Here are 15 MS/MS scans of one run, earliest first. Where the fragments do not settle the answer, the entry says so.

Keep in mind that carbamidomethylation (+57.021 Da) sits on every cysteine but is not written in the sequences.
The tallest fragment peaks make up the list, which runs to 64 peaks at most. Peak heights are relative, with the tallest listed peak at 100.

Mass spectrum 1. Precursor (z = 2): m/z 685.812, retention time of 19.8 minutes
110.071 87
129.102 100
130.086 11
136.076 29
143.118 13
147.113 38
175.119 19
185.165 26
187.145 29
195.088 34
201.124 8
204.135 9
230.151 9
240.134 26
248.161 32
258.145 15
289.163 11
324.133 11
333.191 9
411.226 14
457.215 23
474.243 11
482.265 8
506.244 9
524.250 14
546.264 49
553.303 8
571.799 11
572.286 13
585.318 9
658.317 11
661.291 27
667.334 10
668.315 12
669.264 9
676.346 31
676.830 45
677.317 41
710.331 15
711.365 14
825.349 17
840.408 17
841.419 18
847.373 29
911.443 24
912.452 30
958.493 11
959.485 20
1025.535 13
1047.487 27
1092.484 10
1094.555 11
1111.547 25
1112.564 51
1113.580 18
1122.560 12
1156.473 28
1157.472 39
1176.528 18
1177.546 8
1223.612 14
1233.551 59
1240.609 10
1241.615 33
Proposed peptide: HGESLWN[Deamidated]QENR 99%
Molecular formula: C57H83N19O21 | Species: Mus musculus
What each peak is:
y1: 175.119
y2: 289.163
y4: 546.264
y5: 661.291
y6: 847.373
y8: 1047.487
y9: 1176.528
y10: 1233.551
b2: 195.088
b3: 324.133
b5: 524.250
b6: 710.331
b7: 825.349
b5-H2O: 506.244
H immonium: 110.071

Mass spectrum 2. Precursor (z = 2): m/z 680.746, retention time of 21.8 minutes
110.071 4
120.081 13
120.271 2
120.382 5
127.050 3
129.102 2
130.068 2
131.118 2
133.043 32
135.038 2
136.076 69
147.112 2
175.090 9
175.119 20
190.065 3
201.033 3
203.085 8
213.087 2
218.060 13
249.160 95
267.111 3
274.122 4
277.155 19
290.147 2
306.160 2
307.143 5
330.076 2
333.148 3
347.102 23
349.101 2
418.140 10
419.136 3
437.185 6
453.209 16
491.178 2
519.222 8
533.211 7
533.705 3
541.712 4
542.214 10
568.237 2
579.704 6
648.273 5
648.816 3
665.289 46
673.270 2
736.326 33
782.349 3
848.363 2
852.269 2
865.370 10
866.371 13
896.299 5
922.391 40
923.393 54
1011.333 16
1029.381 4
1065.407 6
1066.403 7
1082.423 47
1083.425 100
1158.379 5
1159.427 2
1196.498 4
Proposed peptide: MAFN[Deamidated]GCCPDCK 75%
What each peak is:
y1: 147.112
y2: 307.143
y4: 519.222
y7: 896.299
y8: 1011.333
y9²⁺: 579.704
b2: 203.085
y1-H2O: 129.102
a2: 175.090
F immonium: 120.081
C(cam) immonium: 133.043

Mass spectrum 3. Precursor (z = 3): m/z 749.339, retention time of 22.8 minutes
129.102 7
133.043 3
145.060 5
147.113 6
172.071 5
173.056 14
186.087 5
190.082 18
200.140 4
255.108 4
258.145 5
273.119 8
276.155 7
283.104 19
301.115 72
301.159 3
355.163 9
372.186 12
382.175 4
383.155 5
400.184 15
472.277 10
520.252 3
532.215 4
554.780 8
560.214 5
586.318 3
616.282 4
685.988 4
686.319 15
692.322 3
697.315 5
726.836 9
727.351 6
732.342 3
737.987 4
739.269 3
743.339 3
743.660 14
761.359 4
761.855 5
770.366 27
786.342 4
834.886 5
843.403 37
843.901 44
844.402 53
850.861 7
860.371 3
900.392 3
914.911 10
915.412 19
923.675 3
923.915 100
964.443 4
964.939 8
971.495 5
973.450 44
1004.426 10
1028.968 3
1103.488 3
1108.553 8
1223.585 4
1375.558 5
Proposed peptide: N[Deamidated]GQVCFSTQDHKPCNPVEK 99%
Molecular formula: C93H144N28O33S2 | Species: Mus musculus
What each peak is:
y1: 147.113
y2: 276.155
y4: 472.277
y5: 586.318
y7: 843.403
y8: 971.495
y9: 1108.553
y9²⁺: 554.780
y10: 1223.585
y13²⁺: 770.366
y14²⁺: 843.901
y15²⁺: 923.915
y16²⁺: 973.450
b2: 173.056
b3: 301.115
b4: 400.184
b5: 560.214
y1-H2O: 129.102
y2-H2O: 258.145
y13-H2O²⁺: 761.359
y13-NH3²⁺: 761.855
y14-H2O²⁺: 834.886
y15-H2O²⁺: 914.911
y16-H2O²⁺: 964.443
y16-NH3²⁺: 964.939
y17-NH3²⁺: 1028.968
b3-H2O: 283.104
b4-H2O: 382.175
b4-NH3: 383.155
a2: 145.060
a3: 273.119
a4: 372.186
a5: 532.215
precursor-H2O³⁺: 743.339
precursor-NH3³⁺: 743.660
internal-GQ: 186.087
C(cam) immonium: 133.043
y14²⁺ 13C: 844.402
y15-H2O²⁺ 13C: 915.412

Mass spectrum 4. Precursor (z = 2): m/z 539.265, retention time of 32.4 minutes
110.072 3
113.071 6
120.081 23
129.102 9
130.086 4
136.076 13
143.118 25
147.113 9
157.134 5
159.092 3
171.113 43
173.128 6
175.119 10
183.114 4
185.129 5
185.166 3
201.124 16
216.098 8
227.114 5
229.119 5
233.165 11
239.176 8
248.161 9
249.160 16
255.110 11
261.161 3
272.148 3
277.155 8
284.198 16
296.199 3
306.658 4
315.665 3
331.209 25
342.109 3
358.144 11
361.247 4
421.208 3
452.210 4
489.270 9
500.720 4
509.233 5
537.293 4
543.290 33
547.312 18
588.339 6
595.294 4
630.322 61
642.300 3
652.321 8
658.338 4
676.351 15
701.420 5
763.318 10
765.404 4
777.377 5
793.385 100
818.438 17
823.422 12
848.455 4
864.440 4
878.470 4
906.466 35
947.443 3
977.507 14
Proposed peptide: [Delta:H(2)C(2)]-NNFEGEITK 75%
What each peak is:
y1: 147.113
y2: 248.161
y3: 361.247
y5: 547.312
y6: 676.351
y7: 823.422
b2: 255.110
y1-H2O: 129.102
y1-NH3: 130.086
y6-H2O: 658.338
a1: 113.071
a2: 227.114
F immonium: 120.081

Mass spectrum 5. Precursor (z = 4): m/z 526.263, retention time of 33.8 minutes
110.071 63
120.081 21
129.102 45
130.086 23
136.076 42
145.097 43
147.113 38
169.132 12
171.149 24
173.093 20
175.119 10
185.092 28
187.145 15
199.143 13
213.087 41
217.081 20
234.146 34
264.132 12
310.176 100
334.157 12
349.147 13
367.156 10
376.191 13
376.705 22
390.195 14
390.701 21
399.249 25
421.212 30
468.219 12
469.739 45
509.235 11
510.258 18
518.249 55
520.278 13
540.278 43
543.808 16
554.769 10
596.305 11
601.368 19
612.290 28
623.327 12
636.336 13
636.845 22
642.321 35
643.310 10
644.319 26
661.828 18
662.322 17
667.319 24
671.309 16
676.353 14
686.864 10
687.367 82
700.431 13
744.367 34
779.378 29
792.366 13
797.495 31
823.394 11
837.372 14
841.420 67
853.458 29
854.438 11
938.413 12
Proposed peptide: TANKDHLVN[Deamidated]AYNHLFESK 75% / TANKDHLVNAYN[Deamidated]HLFESK 15%
Positional isomers that this scan does not fully resolve.
Species: Mus musculus
What each peak is (best match):
y1: 147.113
y2: 234.146
y4: 510.258
y9²⁺: 554.769
y10²⁺: 612.290
y11²⁺: 661.828
b2: 173.093
b6: 667.319
b6²⁺: 334.157
b7²⁺: 390.701
y1-H2O: 129.102
y1-NH3: 130.086
a2: 145.097
H immonium: 110.071
F immonium: 120.081
Y immonium: 136.076

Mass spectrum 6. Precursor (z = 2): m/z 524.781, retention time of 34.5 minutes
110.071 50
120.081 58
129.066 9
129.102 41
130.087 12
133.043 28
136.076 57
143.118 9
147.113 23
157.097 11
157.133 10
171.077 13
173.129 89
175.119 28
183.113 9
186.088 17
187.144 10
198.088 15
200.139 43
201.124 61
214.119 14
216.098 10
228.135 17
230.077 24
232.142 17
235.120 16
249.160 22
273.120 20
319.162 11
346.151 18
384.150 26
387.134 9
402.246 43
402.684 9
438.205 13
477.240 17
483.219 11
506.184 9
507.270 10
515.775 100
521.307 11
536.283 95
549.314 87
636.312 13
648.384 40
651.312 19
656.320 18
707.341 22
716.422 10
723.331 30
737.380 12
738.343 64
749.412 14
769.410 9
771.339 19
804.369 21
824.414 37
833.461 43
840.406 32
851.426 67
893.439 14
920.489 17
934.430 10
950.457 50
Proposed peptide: QSGQVFGLGR 99%
Molecular formula: C45H73N15O14 | Species: Mus musculus | Termini: one end was not made by the enzyme
What each peak is:
y1: 175.119
y2: 232.142
y4: 402.246
y5: 549.314
y6: 648.384
y8: 833.461
y9: 920.489
b2: 216.098
b3: 273.120
b2-H2O: 198.088
b4-NH3: 384.150
b5-NH3: 483.219
precursor-H2O²⁺: 515.775
internal-GLG: 228.135
F immonium: 120.081

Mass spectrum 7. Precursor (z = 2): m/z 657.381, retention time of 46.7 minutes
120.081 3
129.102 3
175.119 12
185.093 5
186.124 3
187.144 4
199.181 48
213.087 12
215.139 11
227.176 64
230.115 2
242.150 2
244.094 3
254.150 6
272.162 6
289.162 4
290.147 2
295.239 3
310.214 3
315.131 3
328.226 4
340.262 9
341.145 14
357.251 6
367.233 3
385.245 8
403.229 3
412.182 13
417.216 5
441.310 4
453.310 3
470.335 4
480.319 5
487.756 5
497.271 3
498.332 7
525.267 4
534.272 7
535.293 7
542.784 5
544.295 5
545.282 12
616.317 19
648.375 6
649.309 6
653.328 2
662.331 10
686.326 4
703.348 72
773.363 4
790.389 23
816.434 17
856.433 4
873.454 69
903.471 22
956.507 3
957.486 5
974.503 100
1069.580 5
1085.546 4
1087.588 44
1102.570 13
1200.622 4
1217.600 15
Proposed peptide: LLLTGISAQQNR 99%
Molecular formula: C56H100N18O18 | Termini: one end was not made by the enzyme
What each peak is:
y1: 175.119
y2: 289.162
y3: 417.216
y4: 545.282
y5: 616.317
y6: 703.348
y7: 816.434
y8: 873.454
y9: 974.503
y9²⁺: 487.756
y10: 1087.588
y10²⁺: 544.295
b2: 227.176
b3: 340.262
b4: 441.310
b5: 498.332
y6-NH3: 686.326
y8-NH3: 856.433
y9-NH3: 957.486
y10-H2O: 1069.580
y10-H2O²⁺: 535.293
b5-H2O: 480.319
a2: 199.181
a5: 470.335
precursor-H2O²⁺: 648.375
internal-LT-CO: 187.144
internal-LT: 215.139
internal-LTG-H2O: 254.150
internal-LTG: 272.162
internal-LLT-H2O: 310.214
internal-LLT: 328.226
internal-LLTG: 385.245

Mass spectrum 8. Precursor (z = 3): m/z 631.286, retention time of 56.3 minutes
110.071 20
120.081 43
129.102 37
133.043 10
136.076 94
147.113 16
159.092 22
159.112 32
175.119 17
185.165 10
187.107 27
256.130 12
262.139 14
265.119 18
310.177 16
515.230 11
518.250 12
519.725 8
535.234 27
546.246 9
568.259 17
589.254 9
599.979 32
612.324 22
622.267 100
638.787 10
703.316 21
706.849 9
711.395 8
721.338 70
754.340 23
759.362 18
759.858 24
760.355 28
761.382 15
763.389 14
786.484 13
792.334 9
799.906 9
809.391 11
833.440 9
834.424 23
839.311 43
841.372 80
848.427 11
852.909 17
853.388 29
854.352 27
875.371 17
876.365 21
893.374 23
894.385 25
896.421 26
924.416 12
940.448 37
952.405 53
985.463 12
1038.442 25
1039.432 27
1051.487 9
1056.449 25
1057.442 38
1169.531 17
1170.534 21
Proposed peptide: GHDLN[Deamidated]EDGLVSWEEYK 80%
What each peak is:
y1: 147.113
y2: 310.177
y4: 568.259
y5: 754.340
y6: 841.372
y7: 940.448
b8: 839.311
b9: 952.405
b10: 1051.487
y1-H2O: 129.102
H immonium: 110.071
Y immonium: 136.076
W immonium: 159.092

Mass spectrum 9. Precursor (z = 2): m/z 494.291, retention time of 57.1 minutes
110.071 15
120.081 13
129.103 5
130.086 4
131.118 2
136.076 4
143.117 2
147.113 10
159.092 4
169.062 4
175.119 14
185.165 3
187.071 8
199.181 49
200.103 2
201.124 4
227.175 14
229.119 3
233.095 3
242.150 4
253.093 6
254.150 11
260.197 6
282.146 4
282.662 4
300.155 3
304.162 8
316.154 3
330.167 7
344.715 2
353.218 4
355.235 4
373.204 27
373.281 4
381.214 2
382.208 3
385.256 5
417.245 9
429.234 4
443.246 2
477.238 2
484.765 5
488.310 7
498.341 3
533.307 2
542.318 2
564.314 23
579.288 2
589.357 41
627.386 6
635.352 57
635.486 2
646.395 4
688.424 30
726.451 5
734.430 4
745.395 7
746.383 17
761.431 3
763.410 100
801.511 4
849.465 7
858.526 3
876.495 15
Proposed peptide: EGIVTDLIK 99%
Molecular formula: C44H78N10O15 | Species: Mus musculus | Termini: one end was not made by the enzyme
What each peak is:
y1: 147.113
y2: 260.197
y3: 373.281
y4: 488.310
y5: 589.357
y6: 688.424
y6²⁺: 344.715
y7: 801.511
y8: 858.526
b2: 187.071
b3: 300.155
y1-H2O: 129.103
y1-NH3: 130.086
b2-H2O: 169.062
b3-H2O: 282.146
b4-H2O: 381.214
internal-TDL: 330.167
internal-IVTD: 429.234

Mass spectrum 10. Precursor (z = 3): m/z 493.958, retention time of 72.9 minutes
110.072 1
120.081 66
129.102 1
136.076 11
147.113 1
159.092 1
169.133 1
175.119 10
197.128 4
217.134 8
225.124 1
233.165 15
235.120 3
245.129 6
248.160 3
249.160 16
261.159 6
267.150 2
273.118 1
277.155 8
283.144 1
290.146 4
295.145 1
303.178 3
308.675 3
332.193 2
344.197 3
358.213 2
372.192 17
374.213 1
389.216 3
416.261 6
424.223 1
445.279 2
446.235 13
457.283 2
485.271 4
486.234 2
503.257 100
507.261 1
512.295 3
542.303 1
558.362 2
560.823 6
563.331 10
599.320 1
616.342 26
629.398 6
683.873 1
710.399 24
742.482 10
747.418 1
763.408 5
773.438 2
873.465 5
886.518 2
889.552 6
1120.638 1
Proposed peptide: IFVPHISPLLDTK 85%
Molecular formula: C71H114N16O18 | Species: Mus musculus | Termini: one end was not made by the enzyme
What each peak is:
y1: 147.113
y2: 248.160
y7: 773.438
y8: 886.518
y9²⁺: 512.295
y10: 1120.638
y10²⁺: 560.823
b2: 261.159
b4: 457.283
y1-H2O: 129.102
a2: 233.165
internal-FVP: 344.197
H immonium: 110.072
F immonium: 120.081

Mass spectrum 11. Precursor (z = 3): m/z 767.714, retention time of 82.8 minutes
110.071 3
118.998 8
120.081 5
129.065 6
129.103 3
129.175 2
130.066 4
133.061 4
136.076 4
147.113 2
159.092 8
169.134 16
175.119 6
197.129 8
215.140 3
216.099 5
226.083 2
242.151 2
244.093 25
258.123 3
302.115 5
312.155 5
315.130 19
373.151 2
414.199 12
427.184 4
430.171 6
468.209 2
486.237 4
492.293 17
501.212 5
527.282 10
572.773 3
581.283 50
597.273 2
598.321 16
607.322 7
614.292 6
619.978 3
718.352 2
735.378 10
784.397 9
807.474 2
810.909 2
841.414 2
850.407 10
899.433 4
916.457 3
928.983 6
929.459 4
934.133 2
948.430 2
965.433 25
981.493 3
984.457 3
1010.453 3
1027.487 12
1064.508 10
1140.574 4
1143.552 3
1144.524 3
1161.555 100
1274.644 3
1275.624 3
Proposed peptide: NEAVLAWDQIPVDDQN[Deamidated]GFIR 99%
Molecular formula: C102H153N27O34 | Species: Mus musculus
What each peak is:
y1: 175.119
y4: 492.293
y5: 607.322
y6: 735.378
y7: 850.407
y8: 965.433
y9: 1064.508
y10: 1161.555
y10²⁺: 581.283
y11: 1274.644
b2: 244.093
b3: 315.130
b4: 414.199
b5: 527.282
b6: 598.321
b7: 784.397
b8: 899.433
b9: 1027.487
b10: 1140.574
y6-NH3: 718.352
y10-H2O: 1143.552
y10-NH3: 1144.524
y10-NH3²⁺: 572.773
b2-H2O: 226.083
b9-NH3: 1010.453
a2: 216.099
internal-PV-CO: 169.134
internal-PV: 197.129
internal-QI: 242.151
internal-AW: 258.123
internal-WD: 302.115
internal-PVD: 312.155
internal-AWD: 373.151
internal-PVDD: 427.184
internal-WDQ: 430.171
internal-LAWD: 486.237
internal-AWDQ: 501.212
F immonium: 120.081
W immonium: 159.092

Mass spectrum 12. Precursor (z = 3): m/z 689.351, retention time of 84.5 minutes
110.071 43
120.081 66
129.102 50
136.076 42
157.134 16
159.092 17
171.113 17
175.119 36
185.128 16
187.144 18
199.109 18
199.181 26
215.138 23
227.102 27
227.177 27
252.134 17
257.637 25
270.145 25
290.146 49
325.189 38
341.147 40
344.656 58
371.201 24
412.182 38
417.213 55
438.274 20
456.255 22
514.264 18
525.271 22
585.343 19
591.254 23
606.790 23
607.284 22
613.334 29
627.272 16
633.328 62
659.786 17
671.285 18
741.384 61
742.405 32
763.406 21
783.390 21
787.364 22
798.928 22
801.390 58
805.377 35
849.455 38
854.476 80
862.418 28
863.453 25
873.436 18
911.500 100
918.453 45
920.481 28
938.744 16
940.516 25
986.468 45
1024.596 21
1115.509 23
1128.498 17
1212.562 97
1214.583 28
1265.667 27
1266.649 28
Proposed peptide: PTAFPVQLPENALPWDDR 99%
Molecular formula: C95H140N24O28 | Species: Mus musculus
What each peak is:
y1: 175.119
y2: 290.146
y4: 591.254
y5²⁺: 344.656
y6: 801.390
y8: 986.468
y9: 1115.509
y10: 1212.562
y10²⁺: 606.790
b2: 199.109
b3: 270.145
b4: 417.213
b5: 514.264
b6: 613.334
b8: 854.476
b3-H2O: 252.134
a2: 171.113
a6: 585.343
internal-AL-CO: 157.134
internal-AL: 185.128
internal-PE: 227.102
internal-PVQ: 325.189
internal-PEN: 341.147
internal-PENA: 412.182
internal-PVQL: 438.274
F immonium: 120.081
W immonium: 159.092

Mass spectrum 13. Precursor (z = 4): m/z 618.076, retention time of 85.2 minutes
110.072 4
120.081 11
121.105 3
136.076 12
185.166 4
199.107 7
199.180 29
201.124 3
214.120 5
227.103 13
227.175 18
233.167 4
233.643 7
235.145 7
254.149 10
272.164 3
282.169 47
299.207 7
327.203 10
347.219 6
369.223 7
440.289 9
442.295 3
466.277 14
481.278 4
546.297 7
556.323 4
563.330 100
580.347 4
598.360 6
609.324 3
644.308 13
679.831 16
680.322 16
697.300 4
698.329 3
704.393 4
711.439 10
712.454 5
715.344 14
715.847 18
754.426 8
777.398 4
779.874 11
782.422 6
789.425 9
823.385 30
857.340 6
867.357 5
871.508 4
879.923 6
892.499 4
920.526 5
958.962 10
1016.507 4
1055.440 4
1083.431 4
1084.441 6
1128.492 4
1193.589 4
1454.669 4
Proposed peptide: ILGGVISAISEAAAQYNPEPPPPR with a sodium ion in place of a proton (+21.982 Da) (unlocalised) 90%
Species: Mus musculus
What each peak is:
y3: 369.223
y4: 466.277
y4²⁺: 233.643
y5: 563.330
y5²⁺: 282.169
y11²⁺: 644.308
y12²⁺: 679.831
y13²⁺: 715.344
y14²⁺: 779.874
y15²⁺: 823.385
y16²⁺: 879.923
y18²⁺: 958.962
b2: 227.175
b5: 440.289
b8: 711.439
y5-NH3: 546.297
a2: 199.180
internal-IS: 201.124
internal-GGV: 214.120
internal-LGGV: 327.203
Y immonium: 136.076
y13²⁺ 13C: 715.847

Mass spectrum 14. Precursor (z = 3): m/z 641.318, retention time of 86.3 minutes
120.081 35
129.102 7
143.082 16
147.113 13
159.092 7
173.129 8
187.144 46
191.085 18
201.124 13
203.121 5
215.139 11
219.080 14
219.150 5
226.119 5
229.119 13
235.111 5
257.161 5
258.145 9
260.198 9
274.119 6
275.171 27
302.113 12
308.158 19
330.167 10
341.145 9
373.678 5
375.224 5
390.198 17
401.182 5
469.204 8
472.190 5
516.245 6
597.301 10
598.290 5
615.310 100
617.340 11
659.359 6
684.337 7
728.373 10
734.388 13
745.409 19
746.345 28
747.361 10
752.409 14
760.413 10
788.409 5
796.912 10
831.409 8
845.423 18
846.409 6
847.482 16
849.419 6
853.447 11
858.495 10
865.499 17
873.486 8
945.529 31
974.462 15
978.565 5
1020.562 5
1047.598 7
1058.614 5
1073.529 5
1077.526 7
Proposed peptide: TIDWVSFVEVMPQN[Deamidated]QK 99%
Molecular formula: C87H132N20O27S | Species: Mus musculus
What each peak is:
y1: 147.113
y2: 275.171
y3: 390.198
y5²⁺: 308.158
y6: 746.345
y6²⁺: 373.678
y7: 845.423
y8: 974.462
y9: 1073.529
b2: 215.139
b3: 330.167
b4: 516.245
b5: 615.310
b7: 849.419
b9: 1077.526
y1-H2O: 129.102
y2-H2O: 257.161
y2-NH3: 258.145
b5-H2O: 597.301
b6-H2O: 684.337
b7-H2O: 831.409
a2: 187.144
internal-ID-CO: 201.124
internal-PQ: 226.119
internal-ID: 229.119
internal-DW-CO: 274.119
internal-DW: 302.113
internal-PQN[Deamidated]: 341.145
internal-DWV: 401.182
internal-PQN[Deamidated]Q: 469.204
F immonium: 120.081
W immonium: 159.092

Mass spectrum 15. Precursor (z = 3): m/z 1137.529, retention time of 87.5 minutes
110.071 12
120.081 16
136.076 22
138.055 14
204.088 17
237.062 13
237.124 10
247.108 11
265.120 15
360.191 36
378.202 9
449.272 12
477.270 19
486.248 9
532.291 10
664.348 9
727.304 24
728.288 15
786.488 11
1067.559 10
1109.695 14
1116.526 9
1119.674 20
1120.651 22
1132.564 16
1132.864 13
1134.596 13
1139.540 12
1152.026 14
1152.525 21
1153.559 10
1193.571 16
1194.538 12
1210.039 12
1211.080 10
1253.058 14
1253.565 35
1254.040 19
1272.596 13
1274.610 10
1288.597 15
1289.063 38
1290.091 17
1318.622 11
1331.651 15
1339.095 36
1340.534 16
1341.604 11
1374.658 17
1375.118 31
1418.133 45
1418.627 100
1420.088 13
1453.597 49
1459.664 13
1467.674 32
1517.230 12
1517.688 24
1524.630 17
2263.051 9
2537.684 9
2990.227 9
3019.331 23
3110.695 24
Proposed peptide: YTIVVSATASDAAPLQYLAPYSGCSMGEYFR, carrying a sodium ion in place of a proton (+21.982 Da) at an undetermined site 40%
What each peak is:
y12: 1453.597
y12²⁺: 727.304
y13: 1524.630
y22²⁺: 1253.058
y24²⁺: 1339.095
y26²⁺: 1418.133
y27²⁺: 1467.674
b2: 265.120
b3: 378.202
b4: 477.270
b13: 1272.596
y20-H2O: 2263.051
b2-H2O: 247.108
b3-H2O: 360.191
a2: 237.124
F immonium: 120.081
Y immonium: 136.076
y22²⁺ 13C: 1253.565
y26²⁺ 13C: 1418.627

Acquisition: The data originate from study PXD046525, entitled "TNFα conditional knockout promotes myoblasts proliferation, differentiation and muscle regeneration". The sample is from Mus musculus. The sample: material: primary myoblasts; genotype: floxed control (Tnf flox); time: 2 days differentiation; extract: cytoplasmic protein fraction. Protease used: trypsin. Instrument and fragmentation method: Orbitrap Exploris 480, HCD.